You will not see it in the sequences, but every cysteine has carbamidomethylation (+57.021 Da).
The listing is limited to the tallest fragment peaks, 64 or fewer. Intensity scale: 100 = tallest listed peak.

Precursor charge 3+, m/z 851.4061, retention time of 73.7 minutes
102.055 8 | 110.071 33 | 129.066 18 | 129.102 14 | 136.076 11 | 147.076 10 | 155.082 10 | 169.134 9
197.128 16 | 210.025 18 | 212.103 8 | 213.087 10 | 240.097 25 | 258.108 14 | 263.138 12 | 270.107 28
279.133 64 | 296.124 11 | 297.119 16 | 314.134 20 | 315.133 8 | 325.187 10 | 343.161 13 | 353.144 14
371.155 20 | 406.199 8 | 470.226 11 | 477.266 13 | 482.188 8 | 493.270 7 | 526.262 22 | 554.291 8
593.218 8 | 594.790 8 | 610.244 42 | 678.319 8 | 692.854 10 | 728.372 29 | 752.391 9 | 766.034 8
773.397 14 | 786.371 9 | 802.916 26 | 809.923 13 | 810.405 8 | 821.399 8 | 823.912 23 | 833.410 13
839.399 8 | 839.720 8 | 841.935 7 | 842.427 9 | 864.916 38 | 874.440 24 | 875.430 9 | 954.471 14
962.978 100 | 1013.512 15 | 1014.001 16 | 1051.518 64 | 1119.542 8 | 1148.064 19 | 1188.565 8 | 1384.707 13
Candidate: EQGPDTPVSADAPVHPPALEQHPY, 99%
Calculated monoisotopic mass: 2551.1979 Da | Error: -0.6 ppm | Cleavages seen: 13 of 23 | From protein: AMP deaminase 2 (AMPD2, Q01433) | Residues: 230-253 | Observed mass: 2551.196 Da | Order taken from the database: E1-Q2, P4-D5, P7-V8, A10-D11, P13-V14, P17-A18, L19-H22, P23-Y24
Assigned peaks: {"279.133": "y2", "786.371": "y6", "954.471": "y8", "1051.518": "y9", "526.262": "y9^2", "1188.565": "y10", "594.790": "y10^2", "1384.707": "y12", "692.854": "y12^2", "728.372": "y13^2", "821.399": "y15^2", "864.916": "y16^2", "962.978": "y18^2", "1013.512": "y19^2", "1119.542": "y21^2", "1148.064": "y22^2", "258.108": "b2", "315.133": "b3", "839.399": "y7-H2O", "240.097": "b2-H2O", "297.119": "b3-H2O", "610.244": "b6-H2O", "102.055": "a1", "155.082": "int GP", "169.134": "int PV-CO", "197.128": "int PV", "213.087": "int PD", "270.107": "int GPD", "296.124": "int PDT-H2O", "314.134": "int PDT", "371.155": "int GPDT", "470.226": "int PVSAD", "110.071": "immonium H", "136.076": "immonium Y"}

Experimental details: Source organism: Homo sapiens. Sample details: material: prefrontal cortex, sarkosyl-insoluble filament extract; clinical group: FTLD-TDP type C; extract: sarkosyl-insoluble, chymotrypsin digest; fraction: 2. Digestion enzyme: chymotrypsin. Run on Q Exactive Plus, fragmented with HCD.